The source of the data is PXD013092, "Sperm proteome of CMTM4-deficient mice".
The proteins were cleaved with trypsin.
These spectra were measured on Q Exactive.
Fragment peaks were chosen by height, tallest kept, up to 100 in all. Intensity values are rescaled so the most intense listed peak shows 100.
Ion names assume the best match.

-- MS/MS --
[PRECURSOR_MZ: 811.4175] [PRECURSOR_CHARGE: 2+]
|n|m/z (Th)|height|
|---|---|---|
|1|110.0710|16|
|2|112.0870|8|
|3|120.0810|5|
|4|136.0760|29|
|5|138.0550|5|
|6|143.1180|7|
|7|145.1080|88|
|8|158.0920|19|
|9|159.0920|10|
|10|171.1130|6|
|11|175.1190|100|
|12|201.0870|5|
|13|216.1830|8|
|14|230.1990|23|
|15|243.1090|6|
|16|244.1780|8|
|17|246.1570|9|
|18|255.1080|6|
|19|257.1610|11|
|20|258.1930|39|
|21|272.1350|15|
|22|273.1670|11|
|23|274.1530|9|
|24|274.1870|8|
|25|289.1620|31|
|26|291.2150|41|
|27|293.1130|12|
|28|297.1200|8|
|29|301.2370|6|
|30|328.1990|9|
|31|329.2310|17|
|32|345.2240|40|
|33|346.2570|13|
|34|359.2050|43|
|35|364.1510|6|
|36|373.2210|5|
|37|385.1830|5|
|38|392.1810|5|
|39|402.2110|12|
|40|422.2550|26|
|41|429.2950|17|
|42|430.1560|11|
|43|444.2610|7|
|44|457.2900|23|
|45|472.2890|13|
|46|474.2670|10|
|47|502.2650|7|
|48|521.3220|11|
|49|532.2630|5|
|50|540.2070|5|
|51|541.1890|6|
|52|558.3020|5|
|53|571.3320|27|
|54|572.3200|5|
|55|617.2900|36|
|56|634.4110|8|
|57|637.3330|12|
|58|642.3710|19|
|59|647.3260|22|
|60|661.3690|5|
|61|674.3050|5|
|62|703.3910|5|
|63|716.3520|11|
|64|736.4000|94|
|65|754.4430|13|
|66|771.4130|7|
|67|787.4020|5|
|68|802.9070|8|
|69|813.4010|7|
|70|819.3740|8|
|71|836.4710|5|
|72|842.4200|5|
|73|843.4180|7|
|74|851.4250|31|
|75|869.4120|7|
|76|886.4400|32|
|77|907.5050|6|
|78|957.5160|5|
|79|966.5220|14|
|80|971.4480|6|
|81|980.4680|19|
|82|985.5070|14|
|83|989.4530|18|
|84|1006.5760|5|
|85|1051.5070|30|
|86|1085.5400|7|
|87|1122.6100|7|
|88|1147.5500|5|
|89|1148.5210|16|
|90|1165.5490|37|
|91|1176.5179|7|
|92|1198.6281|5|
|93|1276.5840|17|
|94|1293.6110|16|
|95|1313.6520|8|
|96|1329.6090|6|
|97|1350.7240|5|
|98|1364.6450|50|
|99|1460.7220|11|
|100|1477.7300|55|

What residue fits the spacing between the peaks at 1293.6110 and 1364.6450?
The match is alanine (A): gap 71.0340, residue mass 71.0371.

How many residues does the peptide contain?
13 residues long.

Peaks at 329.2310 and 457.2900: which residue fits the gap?
Peak-to-peak difference 128.0590; matches glutamine (Q), residue mass 128.0586.

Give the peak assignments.
175.1190 y1 +R, 274.1870 y2 +V, 345.2240 y3 +A, 474.2670 y4 +E, 637.3330 y5 +Y, 736.4000 y6 +V, 851.4250 y7 +D, 980.4680 y8 +E, 1051.5070 y9 +A, 1165.5490 y10 +N, 1293.6110 y11 +Q, 1364.6450 y12 +A, 258.1930 b1 +(itraq4)-L, 329.2310 b2 +A, 457.2900 b3 +Q, 571.3320 b4 +N, 642.3710 b5 +A, 771.4130 b6 +E, 886.4400 b7 +D, 985.5070 b8 +V, 158.0920 y1-NH3, 257.1610 y2-NH3, 328.1990 y3-NH3, 1148.5210 y10-NH3, 1276.5840 y11-NH3, 869.4120 b7-NH3, 230.1990 a1, 301.2370 a2, 429.2950 a3, 957.5160 a8, 802.9070 prec-NH3^2, 143.1180 int(AV-CO), 171.1130 int(AV), 201.0870 int(AE), 243.1090 int(QN), 293.1130 int(YE), 364.1510 int(YEA), 385.1830 int(AQNA), 392.1810 int(VYE), 430.1560 int(NAED), 112.0870 imm(R-NH3), 136.0760 imm(Y), 145.1080 whole tag

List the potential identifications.
(itraq4)-LAQNAEDVYEAVR
Conf.: 0.99